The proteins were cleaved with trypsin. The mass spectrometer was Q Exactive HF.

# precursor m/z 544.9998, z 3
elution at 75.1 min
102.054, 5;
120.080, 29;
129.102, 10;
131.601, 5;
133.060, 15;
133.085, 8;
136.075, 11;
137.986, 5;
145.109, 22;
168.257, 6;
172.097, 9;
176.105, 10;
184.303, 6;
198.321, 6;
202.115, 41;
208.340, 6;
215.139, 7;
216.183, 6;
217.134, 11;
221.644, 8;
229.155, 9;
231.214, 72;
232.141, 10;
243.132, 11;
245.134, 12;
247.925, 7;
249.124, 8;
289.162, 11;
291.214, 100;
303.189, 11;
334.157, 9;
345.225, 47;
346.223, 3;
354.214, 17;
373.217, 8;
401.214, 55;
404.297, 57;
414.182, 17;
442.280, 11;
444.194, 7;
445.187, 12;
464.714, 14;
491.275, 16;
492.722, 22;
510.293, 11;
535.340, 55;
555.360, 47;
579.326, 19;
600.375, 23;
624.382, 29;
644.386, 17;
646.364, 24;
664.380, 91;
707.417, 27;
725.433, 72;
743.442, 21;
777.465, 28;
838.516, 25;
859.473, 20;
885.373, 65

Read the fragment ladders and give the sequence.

The precursor m/z of 544.9998 at charge 3+ translates to a neutral mass of 1631.978 Da.

With water plus a proton (19.018) as the starting point, the y ladder from the C-terminus reads:
y1 291.214: +272.196 = K(+144.10)
y2 404.297: +113.083 = L/I
y3 535.340: +131.043 = M
y4 664.380: +129.040 = E
y5 777.465: +113.085 = L/I
Remainder from the last y ion to MH+: 855.52 = an unassigned stretch

We read the b series from the N-terminus, starting from a proton (1.007):
b1 232.141: +231.134 = S with the terminal +144.10
b2 345.225: +113.084 = L/I
b3 442.280: +97.055 = P
b4 555.360: +113.080 = L/I
b6 743.442: +188.082 = a gap (could be S + T, in either order)

Joining the ladders at b 743.442 and y 777.465: 113.09 = L/I

Result: [iTRAQ4plex]-SLPL[gap 188.082]LLEMLK[iTRAQ4plex], incomplete where a mass is shown. Mass does not tell L from I, so L stands for either.

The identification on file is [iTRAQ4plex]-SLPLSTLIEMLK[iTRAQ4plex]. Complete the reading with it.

188.082: ST, 188.080 by calculation
Total: 1631.978 Da calculated, 1631.978 Da from the precursor.

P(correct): 99%
Fragment assignments:
  102.05 Imm-E
  145.11 cleaved tag
  215.14 internal TL
  232.14 b1
  243.13 internal IE
  291.21 y1
  345.23 b2
  404.30 y2
  442.28 b3
  535.34 y3
  555.36 b4
  624.38 b5-H2O
  646.36 y4-H2O
  664.38 y4
  725.43 b6-H2O
  743.44 b6
  777.47 y5
  838.52 b7-H2O